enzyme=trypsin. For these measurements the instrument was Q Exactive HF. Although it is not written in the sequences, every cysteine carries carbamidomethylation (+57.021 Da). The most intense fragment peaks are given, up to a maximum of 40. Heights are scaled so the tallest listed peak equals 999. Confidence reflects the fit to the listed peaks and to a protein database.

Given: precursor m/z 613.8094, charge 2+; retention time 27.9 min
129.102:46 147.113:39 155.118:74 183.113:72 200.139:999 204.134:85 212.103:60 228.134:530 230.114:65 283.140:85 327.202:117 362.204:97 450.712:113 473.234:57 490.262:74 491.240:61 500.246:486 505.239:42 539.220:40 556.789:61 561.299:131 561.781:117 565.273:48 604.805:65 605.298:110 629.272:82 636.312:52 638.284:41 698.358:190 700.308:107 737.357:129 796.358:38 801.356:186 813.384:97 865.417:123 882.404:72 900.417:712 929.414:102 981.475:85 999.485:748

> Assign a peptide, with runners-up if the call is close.
NIVSDHAQGTGK
Conf.: almost certain, 99%

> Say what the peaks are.
129.102 = y1-H2O+, 147.113 = y1+, 200.139 = a2+, 204.134 = y2+, 228.134 = b2+, 327.202 = b3+, 362.204 = y4+, 450.712 = y9++, 473.234 = y5-NH3+, 490.262 = y5+, 491.240 = y10-H2O++, 500.246 = y10++, 556.789 = y11++, 561.299 = y6+, 604.805 = p-H2O++, 605.298 = p-NH3++, 698.358 = y7+, 737.357 = b7+, 796.358 = y8-NH3+, 813.384 = y8+, 865.417 = b8+, 882.404 = y9-H2O+, 900.417 = y9+, 981.475 = y10-H2O+, 999.485 = y10+

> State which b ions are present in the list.
b2, b3, b7 and b8.